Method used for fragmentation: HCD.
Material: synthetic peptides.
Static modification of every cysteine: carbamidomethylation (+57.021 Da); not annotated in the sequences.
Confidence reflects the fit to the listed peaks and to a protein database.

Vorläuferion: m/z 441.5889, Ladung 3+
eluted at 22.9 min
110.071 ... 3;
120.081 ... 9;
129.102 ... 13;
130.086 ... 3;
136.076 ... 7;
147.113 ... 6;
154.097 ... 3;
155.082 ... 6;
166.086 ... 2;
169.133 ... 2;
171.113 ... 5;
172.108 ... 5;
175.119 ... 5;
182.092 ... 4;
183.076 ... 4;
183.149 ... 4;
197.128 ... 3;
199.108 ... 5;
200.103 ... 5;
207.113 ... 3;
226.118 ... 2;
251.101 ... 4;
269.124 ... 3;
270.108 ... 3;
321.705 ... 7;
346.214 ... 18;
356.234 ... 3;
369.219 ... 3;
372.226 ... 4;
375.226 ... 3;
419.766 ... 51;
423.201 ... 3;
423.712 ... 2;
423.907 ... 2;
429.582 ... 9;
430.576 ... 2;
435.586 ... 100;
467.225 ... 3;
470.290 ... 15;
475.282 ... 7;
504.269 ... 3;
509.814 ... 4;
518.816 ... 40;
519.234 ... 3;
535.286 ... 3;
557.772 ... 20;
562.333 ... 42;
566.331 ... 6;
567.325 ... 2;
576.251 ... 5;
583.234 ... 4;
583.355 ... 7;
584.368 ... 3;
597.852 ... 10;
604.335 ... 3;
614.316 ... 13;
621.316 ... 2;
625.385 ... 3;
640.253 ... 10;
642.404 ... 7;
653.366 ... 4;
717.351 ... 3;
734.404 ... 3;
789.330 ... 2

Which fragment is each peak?
y1 +R (175.119), y5 (642.404), y5++ (321.705), y7++ +PV (419.766), y8++ +T (470.290), y9++ +P (518.816), y9+++ (346.214), y10++ +S (562.333), y10+++ (375.226), y11++ +A (597.852), b2 +QA (200.103), y9-H2O++ (509.814), b2-H2O (182.092), b2-NH3 (183.076), b3-H2O (269.124), b3-NH3 (270.108), b5-H2O (467.225), a2 (172.108), parent-H2O+++ (435.586), internal PV-CO (169.133), internal PT-CO (171.113), internal PV (197.128), internal PT (199.108)

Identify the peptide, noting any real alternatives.
1) QASPTPVPTRIR (0.99)